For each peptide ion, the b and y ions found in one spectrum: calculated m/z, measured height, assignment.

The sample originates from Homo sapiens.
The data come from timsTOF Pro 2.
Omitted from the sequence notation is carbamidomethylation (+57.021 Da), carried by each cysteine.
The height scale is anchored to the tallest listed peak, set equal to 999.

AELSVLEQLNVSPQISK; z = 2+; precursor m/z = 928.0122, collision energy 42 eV
401.2031 671 b4
500.2715 448 b5
572.3402 999 y5
613.3555 671 b6
1196.6521 384 b11
1242.6688 807 y11
1454.8213 240 y13

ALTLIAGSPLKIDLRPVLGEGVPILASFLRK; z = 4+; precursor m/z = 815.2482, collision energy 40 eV
282.1868 999 y4(2+)
286.1761 887 b3
361.2214 384 y6(2+)
416.2980 775 y3
417.7634 344 y7(2+)
512.3442 655 b5
522.8318 743 y9(2+)
563.3664 687 y4
583.3813 687 b6
650.3984 256 y5
721.4355 823 y6
727.4349 735 b8
781.9850 607 b15(2+)
834.5196 751 y7
848.5114 839 y16(2+)
880.0457 711 b17(2+)
947.6036 751 y8
965.0984 448 b19(2+)
1029.6198 695 b20(2+)
1044.6564 679 y9
1058.1305 911 b21(2+)
1107.6647 663 b22(2+)
1212.7330 647 b24(2+)
1293.7777 839 b13

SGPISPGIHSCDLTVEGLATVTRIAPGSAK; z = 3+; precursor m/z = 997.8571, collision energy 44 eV
442.2296 482 b5
459.2562 175 y5
709.3879 824 b8
711.8377 719 b14(2+)
846.4468 901 b9
946.4645 154 b19(2+)
950.0309 699 y19(2+)
996.9884 168 b20(2+)
999.5945 468 y10
1142.0917 664 y22(2+)
1171.6793 391 y12
1267.1576 552 b25(2+)
1275.6709 999 y25(2+)
1319.1869 789 y26(2+)
1423.2292 419 b29(2+)
1470.8275 168 y15

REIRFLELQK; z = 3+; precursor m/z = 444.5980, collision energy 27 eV
275.1714 121 y2
286.1510 114 b2
351.7059 134 b5(2+)
388.2554 139 y3
399.2350 114 b3
408.2480 342 b6(2+)
472.7693 999 b7(2+)
529.3113 448 b8(2+)
593.3406 198 b9(2+)
702.4045 116 b5
777.4505 144 y6
815.4886 125 b6
944.5312 74 b7
1057.6152 101 b8

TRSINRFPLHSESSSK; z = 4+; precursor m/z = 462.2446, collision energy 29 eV
381.1748 378 y7(2+)
438.2459 314 b7(2+)
486.7723 294 b8(2+)
543.3143 999 b9(2+)
611.8438 327 b10(2+)
624.2835 421 y6
728.4162 155 b6
761.3424 140 y7
763.3972 287 b13(2+)
806.9131 281 b14(2+)
1118.5476 25 y10